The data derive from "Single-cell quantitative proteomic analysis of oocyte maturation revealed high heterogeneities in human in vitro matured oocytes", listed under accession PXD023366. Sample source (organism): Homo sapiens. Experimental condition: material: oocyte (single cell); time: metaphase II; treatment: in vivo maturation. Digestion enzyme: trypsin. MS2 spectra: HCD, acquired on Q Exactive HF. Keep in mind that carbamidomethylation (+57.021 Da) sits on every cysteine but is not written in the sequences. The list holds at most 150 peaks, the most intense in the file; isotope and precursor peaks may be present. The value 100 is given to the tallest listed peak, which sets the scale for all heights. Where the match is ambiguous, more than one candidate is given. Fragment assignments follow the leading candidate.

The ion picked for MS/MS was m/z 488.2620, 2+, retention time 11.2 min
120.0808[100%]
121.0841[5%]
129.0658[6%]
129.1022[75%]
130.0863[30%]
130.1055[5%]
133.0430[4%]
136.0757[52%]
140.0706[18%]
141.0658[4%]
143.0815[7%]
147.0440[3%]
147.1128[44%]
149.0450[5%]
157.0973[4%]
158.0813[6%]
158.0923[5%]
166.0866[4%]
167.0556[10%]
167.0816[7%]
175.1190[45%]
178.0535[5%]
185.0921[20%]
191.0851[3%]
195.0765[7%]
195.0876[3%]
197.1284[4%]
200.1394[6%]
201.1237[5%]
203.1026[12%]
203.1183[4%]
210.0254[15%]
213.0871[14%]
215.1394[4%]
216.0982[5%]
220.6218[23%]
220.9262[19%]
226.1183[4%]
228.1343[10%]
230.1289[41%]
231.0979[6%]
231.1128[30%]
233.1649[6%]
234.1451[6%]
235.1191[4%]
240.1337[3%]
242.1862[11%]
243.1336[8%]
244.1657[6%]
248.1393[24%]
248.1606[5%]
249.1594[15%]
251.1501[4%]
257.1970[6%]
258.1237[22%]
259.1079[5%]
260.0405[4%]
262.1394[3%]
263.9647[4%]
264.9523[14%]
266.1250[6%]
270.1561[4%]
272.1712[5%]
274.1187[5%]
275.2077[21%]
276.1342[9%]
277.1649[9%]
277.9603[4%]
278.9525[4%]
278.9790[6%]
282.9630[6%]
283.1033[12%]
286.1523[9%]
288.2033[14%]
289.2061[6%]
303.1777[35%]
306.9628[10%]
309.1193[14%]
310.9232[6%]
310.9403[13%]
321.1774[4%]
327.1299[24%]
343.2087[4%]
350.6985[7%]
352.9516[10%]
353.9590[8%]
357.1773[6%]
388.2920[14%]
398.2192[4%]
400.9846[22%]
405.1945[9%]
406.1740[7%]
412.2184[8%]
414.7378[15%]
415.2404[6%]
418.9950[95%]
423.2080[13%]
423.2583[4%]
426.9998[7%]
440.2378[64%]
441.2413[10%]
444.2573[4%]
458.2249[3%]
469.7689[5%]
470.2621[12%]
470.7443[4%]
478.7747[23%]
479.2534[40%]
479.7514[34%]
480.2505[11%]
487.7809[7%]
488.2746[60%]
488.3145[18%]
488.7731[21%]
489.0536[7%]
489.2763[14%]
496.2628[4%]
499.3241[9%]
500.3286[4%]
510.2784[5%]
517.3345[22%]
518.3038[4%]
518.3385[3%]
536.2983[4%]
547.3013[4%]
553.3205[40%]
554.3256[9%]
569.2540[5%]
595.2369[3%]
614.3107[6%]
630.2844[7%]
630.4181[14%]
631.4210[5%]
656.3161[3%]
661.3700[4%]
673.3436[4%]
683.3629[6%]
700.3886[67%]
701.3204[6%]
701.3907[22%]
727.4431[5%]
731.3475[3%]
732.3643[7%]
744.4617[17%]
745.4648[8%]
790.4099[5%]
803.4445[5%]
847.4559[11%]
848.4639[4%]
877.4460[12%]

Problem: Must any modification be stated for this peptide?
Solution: None.

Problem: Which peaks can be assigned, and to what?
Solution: y1 +R 175.1190, y2 +Q 303.1777, y3 +H 440.2378, y4 +L 553.3205, y4^2 277.1649, y5 +F 700.3886, y5^2 350.6985, y6 +F 847.4559, b2 +QF 276.1342, b5 +FLH 673.3436, y1-NH3 158.0923, y2-NH3 286.1523, y4-NH3 536.2983, y5-NH3 683.3629, b2-H2O 258.1237, b2-NH3 259.1079, b3-H2O 405.1945, b3-NH3 406.1740, b5-NH3 656.3161, a2 248.1393, p-H2O^2 479.2534, int. FLH 398.2192, immonium F 120.0808, immonium F+i 121.0841, y3+i 441.2413, p-H2O^2+i 479.7514, p-H2O^2+2i 480.2505, y4+i 554.3256, y5+i 701.3907, y6+i 848.4639

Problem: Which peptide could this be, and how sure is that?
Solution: QFFLHQR
Probability correct: 0.99